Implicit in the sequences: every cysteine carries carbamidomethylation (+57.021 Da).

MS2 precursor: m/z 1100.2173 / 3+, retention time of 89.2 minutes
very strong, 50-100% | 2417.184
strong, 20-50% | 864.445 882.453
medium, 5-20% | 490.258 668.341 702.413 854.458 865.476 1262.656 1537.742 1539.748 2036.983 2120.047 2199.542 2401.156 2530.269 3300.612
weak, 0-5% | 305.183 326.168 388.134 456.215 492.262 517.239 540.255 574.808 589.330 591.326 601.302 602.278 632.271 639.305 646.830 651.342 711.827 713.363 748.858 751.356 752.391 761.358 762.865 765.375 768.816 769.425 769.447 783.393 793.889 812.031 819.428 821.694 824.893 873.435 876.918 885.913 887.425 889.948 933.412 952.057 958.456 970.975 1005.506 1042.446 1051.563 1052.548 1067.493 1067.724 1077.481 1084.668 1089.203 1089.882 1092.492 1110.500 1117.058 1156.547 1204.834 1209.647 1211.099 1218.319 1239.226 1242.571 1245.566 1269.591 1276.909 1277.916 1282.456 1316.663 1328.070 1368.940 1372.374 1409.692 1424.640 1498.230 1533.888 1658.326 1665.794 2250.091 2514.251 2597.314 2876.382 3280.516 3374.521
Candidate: VNPIDETLPAQNIDIQQM(ox)GGPWYLVNAASK
Probability: 0.90
Runners-up: -
Elemental formula: C146H228N38O47S | Calculated monoisotopic mass: 3297.6340 Da | Mass error: -1.2 ppm | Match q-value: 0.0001 | Residues whose order the peaks leave open: V1-T7, P9-D14, N26-A27, A28-K30
Assignments:
305.183  y3
326.168  int PID
490.258  y5
574.808  y10(2+)
589.330  y6
639.305  int PAQNID
702.413  y7
751.356  b7-H2O
824.893  y15-NH3(2+)
854.458  a8
864.445  b8-H2O
865.476  y8
882.453  b8
889.948  y16(2+)
1051.563  y9
1262.656  y12
1409.692  y13
1537.742  y14
1665.794  y15
2036.983  b18
2417.184  y22
2530.269  y23

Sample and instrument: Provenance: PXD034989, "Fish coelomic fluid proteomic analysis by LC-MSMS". Digestion enzyme: trypsin. Measured on timsTOF Pro.